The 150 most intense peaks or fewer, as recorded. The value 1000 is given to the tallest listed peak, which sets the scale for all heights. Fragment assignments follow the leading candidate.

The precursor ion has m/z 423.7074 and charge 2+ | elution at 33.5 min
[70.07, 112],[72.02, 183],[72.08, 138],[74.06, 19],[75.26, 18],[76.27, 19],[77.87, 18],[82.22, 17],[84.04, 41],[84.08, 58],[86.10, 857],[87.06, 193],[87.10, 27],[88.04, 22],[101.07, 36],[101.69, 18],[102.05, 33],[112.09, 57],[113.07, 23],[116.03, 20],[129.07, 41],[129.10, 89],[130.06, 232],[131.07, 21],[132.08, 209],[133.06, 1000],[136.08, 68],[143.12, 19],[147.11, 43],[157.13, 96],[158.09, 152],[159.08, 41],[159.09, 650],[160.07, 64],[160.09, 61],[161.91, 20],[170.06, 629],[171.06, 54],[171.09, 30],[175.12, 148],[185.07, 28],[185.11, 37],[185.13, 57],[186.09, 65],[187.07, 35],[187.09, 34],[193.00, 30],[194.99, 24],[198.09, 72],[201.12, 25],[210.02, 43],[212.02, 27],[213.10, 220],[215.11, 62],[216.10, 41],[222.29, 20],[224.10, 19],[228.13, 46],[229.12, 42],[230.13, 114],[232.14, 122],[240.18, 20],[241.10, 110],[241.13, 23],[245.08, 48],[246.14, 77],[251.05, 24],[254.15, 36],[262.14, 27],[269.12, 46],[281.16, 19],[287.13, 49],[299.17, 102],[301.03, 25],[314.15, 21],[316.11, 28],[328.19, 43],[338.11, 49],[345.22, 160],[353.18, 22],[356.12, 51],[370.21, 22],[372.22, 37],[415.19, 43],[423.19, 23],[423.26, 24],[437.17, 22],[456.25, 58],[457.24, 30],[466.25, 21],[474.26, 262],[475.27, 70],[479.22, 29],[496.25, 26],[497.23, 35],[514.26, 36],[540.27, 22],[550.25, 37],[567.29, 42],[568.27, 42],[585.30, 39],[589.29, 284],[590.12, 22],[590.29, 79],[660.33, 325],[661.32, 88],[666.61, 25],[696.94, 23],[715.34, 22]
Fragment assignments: 175.12 -> y1, 232.14 -> y2, 345.22 -> y3, 474.26 -> y4, 589.29 -> y5, 660.33 -> y6, 215.11 -> y2-NH3, 328.19 -> y3-NH3, 456.25 -> y4-H2O, 457.24 -> y4-NH3, 230.13 -> a2, 415.19 -> parent-NH3(2+), 316.11 -> internal-ADE, 84.04 -> immonium E-H2O, 86.10 -> immonium L/I, 88.04 -> immonium D, 102.05 -> immonium E, 112.09 -> immonium R-NH3, 159.09 -> immonium W, 87.10 -> immonium L/I isotope, 160.09 -> immonium W isotope, 475.27 -> y4 isotope, 590.29 -> y5 isotope
Candidate peptides:
- WADELGR [99%]
Precursor error: -3.4 ppm
Matched intensity: 38%
Cleavages seen: 6 of 6
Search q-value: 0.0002
Source protein: Alpha-1,4-glucan:maltose-1-phosphate maltosyltransferase (glgE, A0A0K2GI06)
Residues: 144-150
Species: Nitrospira moscoviensis
Residues whose order the peaks leave open: none

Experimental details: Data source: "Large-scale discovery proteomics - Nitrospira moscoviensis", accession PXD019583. Sample source (organism): Nitrospira moscoviensis. Sample details: run type: fraction series; strain: M-1; genome: NZ_CP011801.1; material: cells; medium: NOB mineral salts medium with nitrite; setting: membrane bioreactor, steady state; extract: soluble protein fraction, high pH reversed-phase fractionated; fraction: high pH fraction 2. Proteolytic enzyme: trypsin. The mass spectrometer was Q Exactive.